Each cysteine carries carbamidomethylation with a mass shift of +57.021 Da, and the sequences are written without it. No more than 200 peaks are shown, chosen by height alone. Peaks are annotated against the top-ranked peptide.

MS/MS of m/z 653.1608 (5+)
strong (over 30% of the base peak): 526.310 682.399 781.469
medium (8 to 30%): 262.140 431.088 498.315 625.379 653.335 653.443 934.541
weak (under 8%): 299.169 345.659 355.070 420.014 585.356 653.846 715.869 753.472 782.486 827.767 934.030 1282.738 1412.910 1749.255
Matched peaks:
682.399 b7
526.310 b5
781.469 b8
262.140 y2
625.379 b6
498.315 a5
934.030 y17(2+)
753.472 a8
827.767 y23(3+)
585.356 y5
299.169 int. INA
Putative peptide: ARINAVGVFDGGTHPFVGPVTTRVEVPLIDK [tentative]

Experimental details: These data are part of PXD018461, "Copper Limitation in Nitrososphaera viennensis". The sample analysed here came from Nitrososphaera viennensis EN76. Protein digestion was performed with trypsin. Instrument | Q Exactive Plus. Processing: isotope clusters collapsed and converted to charge 1; other peaks left as measured.